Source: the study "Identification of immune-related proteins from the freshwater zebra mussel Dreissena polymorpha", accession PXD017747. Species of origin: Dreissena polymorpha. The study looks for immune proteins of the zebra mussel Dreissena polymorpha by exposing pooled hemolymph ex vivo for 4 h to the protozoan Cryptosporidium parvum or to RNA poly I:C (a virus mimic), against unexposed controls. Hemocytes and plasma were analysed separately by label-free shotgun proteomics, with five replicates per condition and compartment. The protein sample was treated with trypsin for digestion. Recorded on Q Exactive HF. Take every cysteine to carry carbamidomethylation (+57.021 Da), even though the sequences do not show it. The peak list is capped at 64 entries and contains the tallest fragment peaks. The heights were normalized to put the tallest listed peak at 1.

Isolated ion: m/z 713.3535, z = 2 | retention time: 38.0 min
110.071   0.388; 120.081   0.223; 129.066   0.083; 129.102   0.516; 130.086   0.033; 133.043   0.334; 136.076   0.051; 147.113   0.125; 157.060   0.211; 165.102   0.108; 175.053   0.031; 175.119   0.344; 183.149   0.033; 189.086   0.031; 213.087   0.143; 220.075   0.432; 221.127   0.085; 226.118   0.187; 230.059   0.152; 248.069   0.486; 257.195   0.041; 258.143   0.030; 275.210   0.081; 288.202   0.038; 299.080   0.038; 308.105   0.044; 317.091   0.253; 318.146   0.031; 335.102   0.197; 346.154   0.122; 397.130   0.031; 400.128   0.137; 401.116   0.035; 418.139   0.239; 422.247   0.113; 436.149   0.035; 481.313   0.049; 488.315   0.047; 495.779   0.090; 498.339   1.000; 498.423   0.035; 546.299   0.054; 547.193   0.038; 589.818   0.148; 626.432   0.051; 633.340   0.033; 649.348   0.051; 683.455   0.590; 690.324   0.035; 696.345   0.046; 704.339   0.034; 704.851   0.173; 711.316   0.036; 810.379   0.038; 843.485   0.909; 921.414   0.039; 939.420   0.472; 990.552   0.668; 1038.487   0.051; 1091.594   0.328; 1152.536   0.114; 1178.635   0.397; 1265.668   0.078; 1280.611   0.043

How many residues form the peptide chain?
Residues: 12.

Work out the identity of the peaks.
120.081 → imm. F
133.043 → a1
175.119 → y1
189.086 → int. ST
220.075 → a2
230.059 → b2-H2O
248.069 → b2
288.202 → y2
308.105 → int. FC
317.091 → b3-H2O
335.102 → b3
346.154 → int. CGK
418.139 → b4-H2O
422.247 → y7²⁺
436.149 → b4
481.313 → y4-NH3
495.779 → y8²⁺
498.339 → y4
546.299 → y9²⁺
589.818 → y10²⁺
626.432 → y5
633.340 → y11²⁺
683.455 → y6
704.339 → parent-H2O²⁺
843.485 → y7
990.552 → y8
1091.594 → y9
1178.635 → y10
1265.668 → y11

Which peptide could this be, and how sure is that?
CSSTFCGKPLLR - high

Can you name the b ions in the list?
b2, b3 and b4.